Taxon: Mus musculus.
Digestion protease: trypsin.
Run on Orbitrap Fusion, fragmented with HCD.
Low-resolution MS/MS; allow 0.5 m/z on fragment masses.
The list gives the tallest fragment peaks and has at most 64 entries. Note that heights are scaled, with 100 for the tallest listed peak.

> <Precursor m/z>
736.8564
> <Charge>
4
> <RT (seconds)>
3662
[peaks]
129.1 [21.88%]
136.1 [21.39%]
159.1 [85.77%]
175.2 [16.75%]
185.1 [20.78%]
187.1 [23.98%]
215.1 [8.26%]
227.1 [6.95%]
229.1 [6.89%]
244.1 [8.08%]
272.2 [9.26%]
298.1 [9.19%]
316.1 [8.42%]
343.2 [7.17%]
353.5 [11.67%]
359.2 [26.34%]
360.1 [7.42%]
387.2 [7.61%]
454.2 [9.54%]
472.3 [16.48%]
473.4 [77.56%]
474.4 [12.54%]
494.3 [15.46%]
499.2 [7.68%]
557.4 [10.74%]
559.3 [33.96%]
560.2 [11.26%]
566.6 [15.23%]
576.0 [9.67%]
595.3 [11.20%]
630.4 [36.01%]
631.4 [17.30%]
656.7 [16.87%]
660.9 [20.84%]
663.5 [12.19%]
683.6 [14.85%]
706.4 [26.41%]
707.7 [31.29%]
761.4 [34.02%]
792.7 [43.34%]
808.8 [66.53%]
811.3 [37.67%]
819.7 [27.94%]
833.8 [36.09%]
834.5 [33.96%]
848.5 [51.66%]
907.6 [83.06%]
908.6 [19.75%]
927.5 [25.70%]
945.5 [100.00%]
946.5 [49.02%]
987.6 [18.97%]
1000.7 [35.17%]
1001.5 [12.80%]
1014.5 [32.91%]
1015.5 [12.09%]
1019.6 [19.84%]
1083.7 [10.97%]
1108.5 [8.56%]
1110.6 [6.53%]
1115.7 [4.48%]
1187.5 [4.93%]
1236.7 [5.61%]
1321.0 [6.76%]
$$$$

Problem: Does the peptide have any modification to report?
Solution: Negative.

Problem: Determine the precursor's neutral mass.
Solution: Using (m/z − 1.00728) × 4, the mass is 2943.396 Da.

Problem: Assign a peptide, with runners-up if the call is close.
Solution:
1. TGSKDSSTQTDKSTELFWPSMASLPSR, 0.99

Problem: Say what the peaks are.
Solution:
175.2 y1+
359.2 y3+
472.3 y4+
559.3 y5+
630.4 y6+
761.4 y7+
848.5 y8+
945.5 y9+
473.4 y9++
566.6 y10++
811.3 y14++
1108.5 b11+
1236.7 b12+
833.8 b16++
907.6 b17++
1000.7 b18++
244.1 y2-H2O+
927.5 y9-H2O+
229.1 b3-NH3+
1083.7 b20-H2O++
360.1 y3+ 13C
560.2 y5+ 13C
631.4 y6+ 13C
946.5 y9+ 13C

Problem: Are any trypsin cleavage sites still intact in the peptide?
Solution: Yes, 2: after K4 and K12.